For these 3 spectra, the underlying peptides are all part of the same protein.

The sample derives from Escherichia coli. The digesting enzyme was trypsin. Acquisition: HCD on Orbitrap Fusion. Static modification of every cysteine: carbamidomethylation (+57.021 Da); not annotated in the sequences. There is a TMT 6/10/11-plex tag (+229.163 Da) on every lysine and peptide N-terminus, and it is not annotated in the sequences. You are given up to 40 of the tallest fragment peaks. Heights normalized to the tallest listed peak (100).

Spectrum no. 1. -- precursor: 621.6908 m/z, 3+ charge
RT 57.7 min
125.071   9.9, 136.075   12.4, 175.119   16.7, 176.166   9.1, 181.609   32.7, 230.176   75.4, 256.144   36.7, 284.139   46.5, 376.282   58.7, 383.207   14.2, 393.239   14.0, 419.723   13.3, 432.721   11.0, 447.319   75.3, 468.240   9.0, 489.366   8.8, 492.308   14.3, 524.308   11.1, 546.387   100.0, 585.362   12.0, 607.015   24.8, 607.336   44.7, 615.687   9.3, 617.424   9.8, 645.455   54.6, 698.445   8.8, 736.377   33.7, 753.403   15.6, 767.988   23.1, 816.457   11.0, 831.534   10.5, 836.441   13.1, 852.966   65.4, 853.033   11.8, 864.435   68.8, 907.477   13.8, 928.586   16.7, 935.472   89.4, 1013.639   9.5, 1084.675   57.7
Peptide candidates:
* YVDEQAPWVVAK - 99%
Peak labels: 136.075 [imm. Y]; 376.282 [y1]; 393.239 [b1]; 447.319 [y2]; 492.308 [b2]; 546.387 [y3]; 607.336 [b3]; 615.687 [prec-18^3]; 645.455 [y4]; 736.377 [b4]; 831.534 [y5]; 836.441 [a5]; 864.435 [b5]; 907.477 [a6]; 928.586 [y6]; 935.472 [b6]

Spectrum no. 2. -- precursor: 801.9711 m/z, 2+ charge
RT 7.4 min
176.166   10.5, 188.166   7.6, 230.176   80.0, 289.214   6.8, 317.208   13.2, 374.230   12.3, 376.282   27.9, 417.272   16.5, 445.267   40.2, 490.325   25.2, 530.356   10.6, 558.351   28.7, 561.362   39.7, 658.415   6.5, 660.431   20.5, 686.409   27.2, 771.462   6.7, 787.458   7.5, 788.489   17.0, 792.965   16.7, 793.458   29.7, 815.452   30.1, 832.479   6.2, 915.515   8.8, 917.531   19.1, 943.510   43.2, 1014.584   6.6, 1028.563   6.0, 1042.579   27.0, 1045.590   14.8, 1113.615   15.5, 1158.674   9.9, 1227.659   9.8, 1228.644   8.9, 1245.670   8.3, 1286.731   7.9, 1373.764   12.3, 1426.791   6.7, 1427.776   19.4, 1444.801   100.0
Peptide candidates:
* SGALQEQVANK - 99%
Peak labels: 289.214 [a1]; 317.208 [b1]; 374.230 [b2]; 376.282 [y1]; 417.272 [a3]; 445.267 [b3]; 490.325 [y2]; 530.356 [a4]; 558.351 [b4]; 561.362 [y3]; 658.415 [a5]; 660.431 [y4]; 686.409 [b5]; 771.462 [y5-17]; 787.458 [a6]; 788.489 [y5]; 792.965 [prec-18^2]; 793.458 [prec-17^2]; 815.452 [b6]; 915.515 [a7]; 917.531 [y6]; 943.510 [b7]; 1014.584 [a8]; 1028.563 [y7-17]; 1042.579 [b8]; 1045.590 [y7]; 1113.615 [b9]; 1158.674 [y8]; 1227.659 [b10]; 1286.731 [y10]

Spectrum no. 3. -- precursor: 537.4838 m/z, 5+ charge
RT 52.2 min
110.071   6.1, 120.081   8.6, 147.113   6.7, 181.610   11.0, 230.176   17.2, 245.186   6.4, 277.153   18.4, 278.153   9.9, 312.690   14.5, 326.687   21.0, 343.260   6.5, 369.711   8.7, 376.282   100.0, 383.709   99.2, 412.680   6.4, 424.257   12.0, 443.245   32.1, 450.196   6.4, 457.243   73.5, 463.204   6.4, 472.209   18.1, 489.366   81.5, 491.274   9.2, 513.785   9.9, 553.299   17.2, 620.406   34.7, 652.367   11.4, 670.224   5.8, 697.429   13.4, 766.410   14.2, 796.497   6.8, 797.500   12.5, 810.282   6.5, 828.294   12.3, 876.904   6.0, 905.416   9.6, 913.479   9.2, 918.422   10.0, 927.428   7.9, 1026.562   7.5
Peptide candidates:
* GHEVNFICADDAHGTPIMLK - 99%
Peak labels: 110.071 [imm. H]; 120.081 [imm. F]; 245.186 [y2^2]; 277.153 [b3^2]; 326.687 [b4^2]; 376.282 [y1]; 383.709 [b5^2]; 424.257 [b2]; 457.243 [b6^2]; 489.366 [y2]; 513.785 [b7^2]; 553.299 [b3]; 620.406 [y3]; 652.367 [b4]; 766.410 [b5]; 876.904 [b14^2]; 913.479 [b6]; 918.422 [b15-18^2]; 927.428 [b15^2]; 1026.562 [b7]

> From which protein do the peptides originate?
Methionine--tRNA ligase (metG, Q8X7E7).

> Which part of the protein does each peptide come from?
GHEVNFICADDAHGTPIMLK (43-62), SGALQEQVANK (208-218), YVDEQAPWVVAK (455-466).

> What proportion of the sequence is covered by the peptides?
That is 43 of 677 residues, so 6%.